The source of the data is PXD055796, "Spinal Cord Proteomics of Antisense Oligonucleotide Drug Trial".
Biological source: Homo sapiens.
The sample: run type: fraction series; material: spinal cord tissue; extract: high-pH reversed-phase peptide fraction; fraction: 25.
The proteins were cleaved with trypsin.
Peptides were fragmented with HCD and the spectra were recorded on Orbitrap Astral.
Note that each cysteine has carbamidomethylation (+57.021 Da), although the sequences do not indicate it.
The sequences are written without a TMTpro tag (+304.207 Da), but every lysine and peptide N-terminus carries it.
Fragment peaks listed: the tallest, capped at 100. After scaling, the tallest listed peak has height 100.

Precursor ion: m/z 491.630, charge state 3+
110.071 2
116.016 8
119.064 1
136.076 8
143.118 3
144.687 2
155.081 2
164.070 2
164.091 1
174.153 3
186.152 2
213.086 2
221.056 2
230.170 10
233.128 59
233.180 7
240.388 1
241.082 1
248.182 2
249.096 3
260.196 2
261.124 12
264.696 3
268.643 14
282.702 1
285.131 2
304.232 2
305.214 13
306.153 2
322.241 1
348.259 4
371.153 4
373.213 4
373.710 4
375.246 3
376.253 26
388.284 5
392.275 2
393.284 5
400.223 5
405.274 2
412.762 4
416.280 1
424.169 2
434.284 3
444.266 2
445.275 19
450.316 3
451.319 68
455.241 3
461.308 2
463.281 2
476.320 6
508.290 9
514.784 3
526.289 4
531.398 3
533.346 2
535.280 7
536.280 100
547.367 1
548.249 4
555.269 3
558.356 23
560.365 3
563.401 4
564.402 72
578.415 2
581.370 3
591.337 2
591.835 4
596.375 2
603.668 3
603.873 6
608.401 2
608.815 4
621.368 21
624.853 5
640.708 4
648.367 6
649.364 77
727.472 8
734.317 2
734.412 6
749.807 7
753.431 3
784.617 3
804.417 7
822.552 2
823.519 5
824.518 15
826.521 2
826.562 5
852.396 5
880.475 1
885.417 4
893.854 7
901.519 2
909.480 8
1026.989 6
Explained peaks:
451.319 → y1
564.402 → y2
282.702 → y2²⁺
727.472 → y3
824.518 → y4
412.762 → y4²⁺
376.253 → b1
536.280 → b2
649.364 → b3
909.480 → b5
348.259 → a1
508.290 → a2
621.368 → a3
233.128 → PY-CO internal
261.124 → PY internal
136.076 → Y immonium
305.214 → tag ion
ID: ACIPYLK
How sure: 99%
Next best: none
Mods: only the fixed ones
Theoretical neutral mass: 1471.8718 Da
Share of listed intensity explained: 61%
Cleavages seen: 6 of 6
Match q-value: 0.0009
Source protein: Hydroxysteroid dehydrogenase-like protein 2 (HSDL2, Q6YN16)
Position in protein: 135-141
Observed mass: 1471.868 Da